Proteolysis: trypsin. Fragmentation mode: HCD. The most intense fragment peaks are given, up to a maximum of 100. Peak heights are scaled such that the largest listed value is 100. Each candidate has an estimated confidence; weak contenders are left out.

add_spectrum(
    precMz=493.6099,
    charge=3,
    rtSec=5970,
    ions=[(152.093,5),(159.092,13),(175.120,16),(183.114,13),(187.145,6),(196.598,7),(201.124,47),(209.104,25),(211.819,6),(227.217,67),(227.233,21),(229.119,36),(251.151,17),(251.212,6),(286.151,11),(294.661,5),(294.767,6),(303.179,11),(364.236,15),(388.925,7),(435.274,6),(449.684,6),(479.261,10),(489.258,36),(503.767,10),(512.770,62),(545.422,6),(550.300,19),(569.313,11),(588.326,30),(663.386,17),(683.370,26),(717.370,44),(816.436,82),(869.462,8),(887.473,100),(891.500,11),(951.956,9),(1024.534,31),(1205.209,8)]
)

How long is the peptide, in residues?
12 residues long.

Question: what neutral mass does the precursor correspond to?
Taking the proton mass 1.00728 off the m/z and then multiplying by 3 gives 1477.808 Da.

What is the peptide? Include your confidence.
* LDILHAVEVWQR - 0.99

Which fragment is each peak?
| m/z | ion |
|---|---|
| 175.120 | y1 |
| 303.179 | y2 |
| 152.093 | y2^2+ |
| 489.258 | y3 |
| 588.326 | y4 |
| 717.370 | y5 |
| 816.436 | y6 |
| 887.473 | y7 |
| 1024.534 | y8 |
| 512.770 | y8^2+ |
| 569.313 | y9^2+ |
| 683.370 | y11^2+ |
| 229.119 | b2 |
| 663.386 | b6 |
| 891.500 | b8 |
| 286.151 | y2-NH3 |
| 869.462 | y7-H2O |
| 503.767 | y8-H2O^2+ |
| 201.124 | a2 |
| 209.104 | internal HA |
| 251.151 | internal LH |
| 364.236 | internal ILH |
| 435.274 | internal ILHA |
| 479.261 | internal DILH |
| 159.092 | imm(W) |

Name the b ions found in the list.
b2, b6 and b8.